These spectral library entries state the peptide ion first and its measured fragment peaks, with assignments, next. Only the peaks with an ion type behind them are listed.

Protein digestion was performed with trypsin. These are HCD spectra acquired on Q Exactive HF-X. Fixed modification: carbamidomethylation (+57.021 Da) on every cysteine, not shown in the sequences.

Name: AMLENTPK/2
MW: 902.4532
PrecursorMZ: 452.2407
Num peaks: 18
102.057 3 E immonium
104.055 23 M immonium
129.104 100 y1-H2O
130.088 15 y1-NH3
147.115 20 y1
175.092 54 a2
203.088 21 b2
226.159 3 y2-H2O
244.169 25 y2
345.218 4 y3
351.201 3 y6 2+
458.232 3 LENT internal
459.263 8 y4
570.295 5 y5-H2O
588.306 23 y5
683.387 5 y6-H2O
701.392 61 y6
832.434 4 y7
Assignment confidence: 0.99

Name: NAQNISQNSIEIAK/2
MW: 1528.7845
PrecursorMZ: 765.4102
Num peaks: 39
101.073 29 Q immonium
129.104 7 y1-H2O
130.088 4 y1-NH3
147.115 11 y1
158.094 22 a2
186.090 20 b2
200.107 7 AQ internal
200.142 7 y2-H2O
218.153 28 y2
228.137 3 NI internal
243.112 18 QN internal
296.139 4 b3-H2O
297.123 12 b3-NH3
314.150 41 b3
331.238 14 y3
356.196 5 QNI internal
400.198 3 a4
411.168 14 b4-NH3
428.194 29 b4
460.282 19 y4
513.287 7 a5
524.253 14 b5-NH3
541.280 22 b5
573.367 6 y5
611.284 3 b6-NH3
660.402 8 y6
663.864 15 y12-H2O 2+
756.897 3 p-NH3 2+
774.445 17 y7
885.477 7 y8-NH3
902.507 14 y8
971.531 3 y9-H2O
972.504 5 y9-NH3
989.539 100 y9
1102.622 22 y10
1199.648 5 y11-NH3
1216.670 36 y11
1327.708 5 y12-NH3
1344.737 5 y12
Assignment confidence: 0.99